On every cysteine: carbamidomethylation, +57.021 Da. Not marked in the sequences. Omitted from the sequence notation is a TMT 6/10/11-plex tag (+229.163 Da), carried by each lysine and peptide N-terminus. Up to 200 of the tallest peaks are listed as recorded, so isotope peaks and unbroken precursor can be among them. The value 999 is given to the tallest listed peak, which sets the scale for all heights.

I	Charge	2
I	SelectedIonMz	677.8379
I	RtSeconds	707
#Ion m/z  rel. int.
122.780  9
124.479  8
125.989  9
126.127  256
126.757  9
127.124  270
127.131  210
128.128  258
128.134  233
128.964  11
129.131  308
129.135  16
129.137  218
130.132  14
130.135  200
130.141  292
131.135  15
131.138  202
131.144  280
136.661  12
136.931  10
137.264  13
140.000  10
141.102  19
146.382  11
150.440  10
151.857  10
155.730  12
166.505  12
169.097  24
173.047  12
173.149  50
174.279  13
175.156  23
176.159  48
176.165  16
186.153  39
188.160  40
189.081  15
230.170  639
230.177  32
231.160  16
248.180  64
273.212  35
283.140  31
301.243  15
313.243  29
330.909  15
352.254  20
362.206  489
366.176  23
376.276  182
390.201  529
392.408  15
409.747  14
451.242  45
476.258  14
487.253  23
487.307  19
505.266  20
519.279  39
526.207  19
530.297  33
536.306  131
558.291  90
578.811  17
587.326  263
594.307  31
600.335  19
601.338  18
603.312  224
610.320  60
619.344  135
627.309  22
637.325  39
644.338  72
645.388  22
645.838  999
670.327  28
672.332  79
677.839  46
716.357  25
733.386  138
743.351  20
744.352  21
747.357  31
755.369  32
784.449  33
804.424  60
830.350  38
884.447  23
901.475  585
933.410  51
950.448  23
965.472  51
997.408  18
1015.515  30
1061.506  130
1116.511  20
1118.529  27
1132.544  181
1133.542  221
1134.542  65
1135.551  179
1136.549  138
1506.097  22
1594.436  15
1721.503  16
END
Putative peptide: CPANM[Oxidation]CK
Match probability: 98%
Mods: oxidation on M5; Chemical formula: C49[13C]8H97N13[15N]2O16S3; Mass error: +0.3 ppm; Protein: Phosphoethanolamine/phosphocholine phosphatase 1 (Phospho1, G3V6P4); Organism: Rattus norvegicus; Residues whose order the peaks leave open: none
Explained peaks:
prec-CH4SO++: 645.838
cleaved tag: 230.170
y6-CH4SO: 901.475
b1: 390.201
a1: 362.206
tag reporter: 129.131
tag reporter: 130.141
tag reporter: 131.144
tag reporter: 127.124
tag reporter: 128.128
tag reporter: 126.127
tag reporter: 128.134
tag reporter: 129.137
tag reporter: 127.131
tag reporter: 131.138
tag reporter: 130.135
y1: 376.276
y4-CH4SO: 733.386
y3-CH4SO: 619.344
y2: 536.306
b3: 558.291
b4: 672.332
a4: 644.338
y5-CH4SO: 804.424
y6: 965.472
prec++: 677.839
y2-NH3: 519.279
a3: 530.297
b5-CH4SO: 755.369
int PAN: 283.140
b2: 487.253
tag reporter: 129.135
tag reporter: 131.135
tag reporter: 130.132

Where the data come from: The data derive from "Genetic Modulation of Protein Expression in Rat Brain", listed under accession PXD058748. Sample origin: Rattus norvegicus. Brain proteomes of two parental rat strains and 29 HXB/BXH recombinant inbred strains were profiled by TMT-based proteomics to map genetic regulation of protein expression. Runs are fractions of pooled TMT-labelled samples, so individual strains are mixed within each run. Experimental condition: material: whole brain. The protein sample was treated with trypsin for digestion. Instrument: Orbitrap Fusion (fragmentation by HCD).